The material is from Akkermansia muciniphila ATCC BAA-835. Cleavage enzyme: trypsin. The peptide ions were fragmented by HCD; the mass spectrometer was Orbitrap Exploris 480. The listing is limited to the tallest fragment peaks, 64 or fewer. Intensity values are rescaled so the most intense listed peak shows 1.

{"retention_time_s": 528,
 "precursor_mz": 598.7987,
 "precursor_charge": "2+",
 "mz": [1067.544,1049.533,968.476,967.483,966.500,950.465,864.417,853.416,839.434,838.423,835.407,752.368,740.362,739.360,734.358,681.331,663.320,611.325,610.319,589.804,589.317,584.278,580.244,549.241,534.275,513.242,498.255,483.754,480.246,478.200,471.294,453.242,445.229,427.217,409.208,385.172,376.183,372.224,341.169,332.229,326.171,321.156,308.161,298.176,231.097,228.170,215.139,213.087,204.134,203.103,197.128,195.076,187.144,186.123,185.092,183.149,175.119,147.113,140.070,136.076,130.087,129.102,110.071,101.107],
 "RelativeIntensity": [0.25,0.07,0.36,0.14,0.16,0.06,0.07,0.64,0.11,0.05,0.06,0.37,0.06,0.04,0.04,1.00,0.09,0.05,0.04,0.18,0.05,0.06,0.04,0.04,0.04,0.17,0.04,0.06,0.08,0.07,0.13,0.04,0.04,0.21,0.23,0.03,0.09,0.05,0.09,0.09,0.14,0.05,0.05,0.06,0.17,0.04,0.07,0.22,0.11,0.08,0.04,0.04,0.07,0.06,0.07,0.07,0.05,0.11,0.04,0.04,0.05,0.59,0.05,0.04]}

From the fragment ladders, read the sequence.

Precursor at m/z 598.7987 and 2+, hence neutral mass 1195.583 Da.

Stepping through the y ions from the C-terminus, beginning from water plus a proton (19.018):
y1 147.113: +128.095 = K
y2 204.134: +57.021 = G
y4 376.183: +172.049 = perhaps D + G (order unknown)
y5 513.242: +137.059 = H
y6 584.278: +71.036 = A
y7 681.331: +97.053 = P
y8 752.368: +71.037 = A
y9 853.416: +101.048 = T
y10 966.500: +113.084 = L/I
y11 1067.544: +101.044 = T
From the end of the y ladder to the whole peptide (MH+): 129.05 = E

b fragments, read from the N-terminus, starting with one proton (1.007):
b2 231.097: +230.090 = perhaps E + T, or M + V (order unknown)
b4 445.229: +214.132 = perhaps L/I + T (order unknown)

These steps get as far as ETLTAPAH<gap 172.049>GK, leaving the gaps open. Mass does not tell L from I, so L stands for either.

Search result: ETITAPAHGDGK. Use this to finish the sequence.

The gap of 172.049 is GD, calculated 172.048.
Its calculated mass is 1195.583 Da, and the precursor gives 1195.583.

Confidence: 99%
Interpreted peaks:
- 101.107: imm. K
- 110.071: imm. H
- 129.102: y1-H2O
- 130.087: y1-NH3
- 147.113: y1
- 186.123: y2-H2O
- 187.144: internal TI-CO
- 197.128: internal TI-H2O
- 203.103: a2
- 204.134: y2
- 213.087: b2-H2O
- 215.139: internal TI
- 231.097: b2
- 326.171: b3-H2O
- 341.169: y7++
- 376.183: y4
- 445.229: b4
- 483.754: y10++
- 498.255: b5-H2O
- 513.242: y5
- 534.275: y11++
- 584.278: y6
- 663.320: y7-H2O
- 681.331: y7
- 734.358: y8-H2O
- 752.368: y8
- 835.407: y9-H2O
- 853.416: y9
- 966.500: y10
- 1049.533: y11-H2O
- 1067.544: y11